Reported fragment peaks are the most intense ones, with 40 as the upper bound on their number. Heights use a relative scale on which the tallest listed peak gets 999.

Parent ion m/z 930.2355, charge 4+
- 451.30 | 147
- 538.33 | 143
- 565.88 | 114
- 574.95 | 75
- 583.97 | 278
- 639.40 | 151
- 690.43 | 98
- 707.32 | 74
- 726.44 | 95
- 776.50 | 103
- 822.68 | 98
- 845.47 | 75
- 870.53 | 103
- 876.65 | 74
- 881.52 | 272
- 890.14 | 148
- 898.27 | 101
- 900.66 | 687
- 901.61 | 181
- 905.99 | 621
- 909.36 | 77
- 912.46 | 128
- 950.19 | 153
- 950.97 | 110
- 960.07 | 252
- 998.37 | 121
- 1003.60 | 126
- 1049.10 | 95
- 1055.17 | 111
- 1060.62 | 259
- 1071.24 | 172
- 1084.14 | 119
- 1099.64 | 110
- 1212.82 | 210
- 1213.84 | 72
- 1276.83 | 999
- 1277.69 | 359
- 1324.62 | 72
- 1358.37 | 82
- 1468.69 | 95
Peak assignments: y1 at 451.30, y2 at 538.33, y9-H2O 2+ at 574.95, y9 2+ at 583.97, y3 at 639.40, y4 at 726.44, b4 at 776.50, b12 2+ at 822.68, y6 at 870.53, b13 2+ at 900.66, y23 3+ at 905.99, y16 2+ at 960.07, b6 at 1003.60, b16 2+ at 1071.24, b17 2+ at 1099.64, b19 2+ at 1212.82, b20 2+ at 1276.83, y23 2+ at 1358.37
Best candidate: (+304.21)-IQVMVQPSEDIVRPEN(+0.98)GPEQPQAGSSTSK(+304.21) (fairly high)
Share of listed intensity explained: 60% | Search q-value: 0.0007 | Protein: Sodium- and chloride-dependent GABA transporter 1 (SLC6A1, P30531) | Protein positions: 567-595 | Organism: Homo sapiens | Measured neutral mass: 3716.913 Da | Residues whose order the peaks leave open: I1-M4, V5-Q6, P7-V12, P14-N16, P18-E19, P21-A23, G24-S25

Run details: This sample is of Homo sapiens origin. Sample details: material: retina (macular punch inferior to fovea); mixed in multiplex: post-mortem interval 12 h and 18 h, 7 donors; fraction: high pH fraction 26% acetonitrile. Protease: trypsin. Instrument used: Orbitrap Eclipse. Fragmentation used: CID. Low-resolution MS/MS; allow 0.5 m/z on fragment masses.